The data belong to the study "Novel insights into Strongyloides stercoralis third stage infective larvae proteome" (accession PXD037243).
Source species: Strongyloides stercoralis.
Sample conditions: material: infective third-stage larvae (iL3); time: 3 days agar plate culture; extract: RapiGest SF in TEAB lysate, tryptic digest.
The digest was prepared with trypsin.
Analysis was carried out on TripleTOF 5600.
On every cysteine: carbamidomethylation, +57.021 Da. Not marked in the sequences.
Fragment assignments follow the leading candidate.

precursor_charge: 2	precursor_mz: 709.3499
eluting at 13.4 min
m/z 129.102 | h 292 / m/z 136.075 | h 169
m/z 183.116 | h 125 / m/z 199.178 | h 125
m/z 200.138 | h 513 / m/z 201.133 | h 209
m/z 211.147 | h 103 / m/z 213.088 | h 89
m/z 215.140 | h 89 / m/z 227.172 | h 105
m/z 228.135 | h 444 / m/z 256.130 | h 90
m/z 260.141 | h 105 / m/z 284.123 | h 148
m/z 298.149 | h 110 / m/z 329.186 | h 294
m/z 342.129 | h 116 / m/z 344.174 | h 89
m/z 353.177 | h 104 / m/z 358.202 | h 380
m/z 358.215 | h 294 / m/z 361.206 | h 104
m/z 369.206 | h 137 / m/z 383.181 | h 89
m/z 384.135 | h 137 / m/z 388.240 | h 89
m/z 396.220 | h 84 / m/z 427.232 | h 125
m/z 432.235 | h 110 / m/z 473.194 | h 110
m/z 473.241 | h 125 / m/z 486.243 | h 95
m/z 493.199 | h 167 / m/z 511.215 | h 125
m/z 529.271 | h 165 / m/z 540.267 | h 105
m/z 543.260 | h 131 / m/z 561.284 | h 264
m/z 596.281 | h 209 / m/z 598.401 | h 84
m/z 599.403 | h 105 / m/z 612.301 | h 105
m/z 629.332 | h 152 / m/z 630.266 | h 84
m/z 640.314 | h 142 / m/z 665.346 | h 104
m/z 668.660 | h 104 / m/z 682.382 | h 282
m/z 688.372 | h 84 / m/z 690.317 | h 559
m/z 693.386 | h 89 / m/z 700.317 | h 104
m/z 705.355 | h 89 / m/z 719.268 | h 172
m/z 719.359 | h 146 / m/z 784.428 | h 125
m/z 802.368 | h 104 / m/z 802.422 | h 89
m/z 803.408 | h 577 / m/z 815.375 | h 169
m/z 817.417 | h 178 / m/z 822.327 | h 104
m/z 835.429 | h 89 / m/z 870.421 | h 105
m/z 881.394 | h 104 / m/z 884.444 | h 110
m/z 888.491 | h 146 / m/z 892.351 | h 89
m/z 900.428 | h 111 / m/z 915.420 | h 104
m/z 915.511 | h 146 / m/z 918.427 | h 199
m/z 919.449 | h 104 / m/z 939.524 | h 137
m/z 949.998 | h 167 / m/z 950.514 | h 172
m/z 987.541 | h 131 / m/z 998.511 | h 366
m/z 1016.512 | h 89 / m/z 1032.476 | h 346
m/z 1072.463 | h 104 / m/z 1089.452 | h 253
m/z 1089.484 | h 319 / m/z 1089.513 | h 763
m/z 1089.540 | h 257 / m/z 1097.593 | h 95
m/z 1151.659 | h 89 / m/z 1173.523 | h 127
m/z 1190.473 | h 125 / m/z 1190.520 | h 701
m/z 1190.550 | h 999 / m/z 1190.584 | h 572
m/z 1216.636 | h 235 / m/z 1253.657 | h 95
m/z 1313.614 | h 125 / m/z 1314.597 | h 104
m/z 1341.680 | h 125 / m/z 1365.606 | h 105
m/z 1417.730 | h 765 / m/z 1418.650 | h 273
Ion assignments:
200.14,a2
228.14,b2
329.19,b3
344.17,y2-17
432.24,y3
543.26,y4-18
561.28,y4
690.32,y5
803.41,y6
900.43,y7-18
918.43,y7
1032.48,y8
1072.46,y9-17
1089.48,y9
1173.52,y10-17
1190.55,y10
Candidate: NLTGNDLEEAWR, probability 99%
Matched intensity: 27%
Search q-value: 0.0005